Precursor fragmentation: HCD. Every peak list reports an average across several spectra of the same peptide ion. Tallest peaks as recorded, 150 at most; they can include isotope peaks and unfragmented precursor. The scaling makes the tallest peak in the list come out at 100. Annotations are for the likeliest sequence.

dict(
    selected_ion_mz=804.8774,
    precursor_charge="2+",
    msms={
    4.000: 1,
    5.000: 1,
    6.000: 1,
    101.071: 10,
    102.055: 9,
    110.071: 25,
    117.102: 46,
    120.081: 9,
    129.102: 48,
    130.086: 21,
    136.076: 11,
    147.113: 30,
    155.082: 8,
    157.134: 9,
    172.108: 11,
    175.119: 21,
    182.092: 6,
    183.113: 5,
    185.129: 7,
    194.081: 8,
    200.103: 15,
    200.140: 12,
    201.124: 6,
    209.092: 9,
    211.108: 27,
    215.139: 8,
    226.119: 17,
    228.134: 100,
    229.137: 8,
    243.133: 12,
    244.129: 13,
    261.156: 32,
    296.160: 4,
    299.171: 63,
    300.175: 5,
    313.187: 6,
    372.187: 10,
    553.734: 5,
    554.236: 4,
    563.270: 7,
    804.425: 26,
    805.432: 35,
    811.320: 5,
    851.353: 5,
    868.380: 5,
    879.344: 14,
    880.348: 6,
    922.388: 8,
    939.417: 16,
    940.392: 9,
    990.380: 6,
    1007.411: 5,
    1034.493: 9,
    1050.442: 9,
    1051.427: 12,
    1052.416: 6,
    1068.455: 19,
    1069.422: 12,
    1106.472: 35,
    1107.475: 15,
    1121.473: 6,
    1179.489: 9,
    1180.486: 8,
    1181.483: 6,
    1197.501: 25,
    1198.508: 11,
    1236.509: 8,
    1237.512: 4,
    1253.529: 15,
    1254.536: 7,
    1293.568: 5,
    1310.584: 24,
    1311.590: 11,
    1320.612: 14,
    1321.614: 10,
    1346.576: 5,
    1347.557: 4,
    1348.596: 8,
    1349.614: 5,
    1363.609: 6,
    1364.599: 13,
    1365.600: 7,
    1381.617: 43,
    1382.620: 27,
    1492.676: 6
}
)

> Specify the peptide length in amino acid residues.
Residues: 14.

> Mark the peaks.
101.07: immonium Q; 102.06: immonium E; 129.10: y1-H2O; 130.09: y1-NH3; 147.11: y1; 157.13: int. AL-CO; 172.11: int. QA-CO; 185.13: int. AL; 200.10: int. QA; 200.14: a2; 211.11: b2-NH3; 215.14: int. LE-CO; 228.13: b2; 229.14: b2 isotope; 243.13: int. LE; 244.13: y2-NH3; 261.16: y2; 299.17: b3; 300.18: b3 isotope; 313.19: int. QAL; 372.19: y3-H2O; 851.35: y7-NH3; 868.38: y7; 922.39: y8-NH3; 939.42: y8; 1050.44: y9-H2O; 1051.43: y9-NH3; 1052.42: y9-NH3 isotope; 1068.46: y9; 1106.47: b10; 1107.48: b10 isotope; 1179.49: y10-H2O; 1180.49: y10-H2O isotope; 1181.48: y10-H2O 2nd isotope; 1197.50: y10; 1198.51: y10 isotope; 1293.57: y11-NH3; 1310.58: y11; 1311.59: y11 isotope; 1320.61: a12; 1321.61: a12 isotope; 1348.60: b12; 1349.61: b12 isotope; 1363.61: y12-H2O; 1364.60: y12-NH3; 1365.60: y12-NH3 isotope; 1381.62: y12; 1382.62: y12 isotope

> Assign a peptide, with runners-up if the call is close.
VQALEEANNDLENK + a sodium ion in place of a proton (+21.982 Da) (site open)
Reliability: 99%

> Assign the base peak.
The ion b2 accounts for m/z 228.134: the first 2 residues (VQ), charge 1+.